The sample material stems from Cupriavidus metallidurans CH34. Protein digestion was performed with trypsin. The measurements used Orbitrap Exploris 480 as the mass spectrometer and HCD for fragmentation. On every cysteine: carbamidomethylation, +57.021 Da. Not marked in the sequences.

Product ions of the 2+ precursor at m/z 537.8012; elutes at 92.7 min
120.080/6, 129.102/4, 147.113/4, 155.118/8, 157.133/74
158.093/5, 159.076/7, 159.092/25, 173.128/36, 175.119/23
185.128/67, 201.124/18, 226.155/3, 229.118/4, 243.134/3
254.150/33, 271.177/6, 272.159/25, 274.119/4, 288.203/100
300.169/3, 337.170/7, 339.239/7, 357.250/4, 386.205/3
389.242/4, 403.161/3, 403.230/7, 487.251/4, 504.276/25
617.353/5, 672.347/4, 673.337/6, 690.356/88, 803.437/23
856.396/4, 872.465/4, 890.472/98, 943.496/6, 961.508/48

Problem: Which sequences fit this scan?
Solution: IASIWTDLR, 99%

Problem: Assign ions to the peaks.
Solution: y2 = 288.203, y7 = 890.472, y5 = 690.356, a2 = 157.133, b2 = 185.128, y8 = 961.508, internal SI-28 = 173.128, b3-18 = 254.150, y4 = 504.276, b3 = 272.159, Imm-W = 159.092, y1 = 175.119, y6 = 803.437, internal SI = 201.124, y3 = 403.230, internal AS = 159.076, y5-17^2 = 337.170, y2-17 = 271.177, y8-18 = 943.496, y1-17 = 158.093, y7-18 = 872.465, internal DL = 229.118, y4-17 = 487.251, y5-18 = 672.347, internal WTD = 403.161, internal IW = 300.169, y3-17 = 386.205

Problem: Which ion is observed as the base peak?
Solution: m/z 288.203 is due to y2, that is, the last 2 residues (LR), charge 1+.

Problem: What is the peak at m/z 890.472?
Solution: What appears at m/z 890.472 is y7, namely the last 7 residues (SIWTDLR), charge 1+.

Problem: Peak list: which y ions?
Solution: y1, y2, y3, y4, y5, y6, y7 and y8.